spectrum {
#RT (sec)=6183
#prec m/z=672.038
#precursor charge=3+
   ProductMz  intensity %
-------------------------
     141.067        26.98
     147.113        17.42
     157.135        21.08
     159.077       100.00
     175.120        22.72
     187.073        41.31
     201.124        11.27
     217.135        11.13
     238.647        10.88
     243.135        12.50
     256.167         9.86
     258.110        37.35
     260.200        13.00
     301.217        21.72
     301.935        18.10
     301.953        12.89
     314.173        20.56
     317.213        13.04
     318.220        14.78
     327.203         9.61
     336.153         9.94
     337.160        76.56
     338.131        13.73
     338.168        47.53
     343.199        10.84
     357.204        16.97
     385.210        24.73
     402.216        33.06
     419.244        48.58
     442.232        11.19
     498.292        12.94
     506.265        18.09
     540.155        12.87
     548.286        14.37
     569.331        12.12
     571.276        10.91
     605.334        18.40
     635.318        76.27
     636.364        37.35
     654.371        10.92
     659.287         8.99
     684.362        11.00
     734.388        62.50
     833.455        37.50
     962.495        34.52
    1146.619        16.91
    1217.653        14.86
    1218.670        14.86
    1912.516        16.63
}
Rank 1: GEAIEAILAALEVVSEPFR (99%)
Modified residues: none
Calculated mass: 2013.0783 Da
Source protein: 26S proteasome non-ATPase regulatory subunit 2 (PSMD2, Q13200)
Position in protein: 570-588
Protein's organism: Homo sapiens
Precursor neutral mass: 2013.092 Da
Residues whose order the peaks leave open: G1-E2, I4-A6, A10-L11, P17-F18
Annotated peaks: {"y1 +R": 175.120, "y3 +PF": 419.244, "y4 +E": 548.286, "y5 +S": 635.318, "y6 +V": 734.388, "y7 +V": 833.455, "y8 +E": 962.495, "y10 +AL": 1146.619, "y11 +A": 1217.653, "b2 +GE": 187.073, "b3 +A": 258.110, "b6 +IEA": 571.276, "b7 +I": 684.362, "y3-NH3": 402.216, "a2": 159.077, "internal IE": 243.135, "internal LAA": 256.167, "internal EAI": 314.173, "internal AIEA": 385.210}

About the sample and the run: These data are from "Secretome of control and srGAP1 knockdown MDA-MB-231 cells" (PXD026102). Origin (species): Homo sapiens. Conditions of this sample: strain: MDA-MB-231; material: conditioned medium (secretome); health: breast cancer; time: 48 h conditioning. Digestion enzyme: trypsin. Instrument used: Q Exactive HF.